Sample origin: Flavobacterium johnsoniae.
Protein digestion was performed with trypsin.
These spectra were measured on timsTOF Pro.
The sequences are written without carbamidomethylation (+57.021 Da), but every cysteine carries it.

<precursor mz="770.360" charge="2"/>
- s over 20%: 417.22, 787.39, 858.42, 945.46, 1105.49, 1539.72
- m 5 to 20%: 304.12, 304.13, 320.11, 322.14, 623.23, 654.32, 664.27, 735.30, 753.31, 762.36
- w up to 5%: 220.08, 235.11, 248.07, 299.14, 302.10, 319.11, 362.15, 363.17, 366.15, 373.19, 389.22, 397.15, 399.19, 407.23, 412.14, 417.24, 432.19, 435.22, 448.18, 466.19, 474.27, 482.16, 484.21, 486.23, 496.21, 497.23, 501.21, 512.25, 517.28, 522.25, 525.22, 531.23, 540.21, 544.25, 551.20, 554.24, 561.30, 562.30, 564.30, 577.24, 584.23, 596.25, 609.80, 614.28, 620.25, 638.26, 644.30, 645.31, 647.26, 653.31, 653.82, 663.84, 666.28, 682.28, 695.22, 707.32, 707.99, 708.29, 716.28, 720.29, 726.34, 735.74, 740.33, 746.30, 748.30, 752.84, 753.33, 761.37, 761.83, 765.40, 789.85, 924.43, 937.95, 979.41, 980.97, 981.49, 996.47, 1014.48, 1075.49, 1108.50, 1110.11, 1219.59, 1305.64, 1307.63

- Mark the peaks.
  417.24: y3, 474.27: y4, 561.30: y5, 787.39: y7, 858.42: y8, 945.46: y9, 1105.49: y10, 609.80: y11²⁺, 653.31: y12²⁺, 235.11: b2, 322.14: b3, 435.22: b4, 682.28: b6, 753.33: b7, 979.41: b9, 544.25: y10-H2O²⁺, 644.30: y12-H2O²⁺, 726.34: y13-NH3²⁺, 304.13: b3-H2O, 417.22: b4-H2O, 577.24: b5-H2O, 664.27: b6-H2O, 735.30: b7-H2O, 407.23: a4, 761.37: precursor-H2O²⁺, 1539.72: precursor, 220.08: int CS-CO, 248.07: int CS, 319.11: int CSA, 448.18: int SICS

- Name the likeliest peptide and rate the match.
  AYSICSAPESGELR 99%

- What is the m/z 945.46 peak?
  m/z 945.46 represents y9, namely the last 9 residues (SAPESGELR), charge 1+.

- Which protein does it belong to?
  Ring-1,2-phenylacetyl-CoA epoxidase subunit PaaE (SAMN05444388_101898, A0A1M5HKE0), residues 56 to 69; it is shared, with other genes numbering 1.

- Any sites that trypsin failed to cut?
  No missed cleavages.

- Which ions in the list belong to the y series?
  y3, y4, y5, y7, y8, y9, y10, y11 and y12.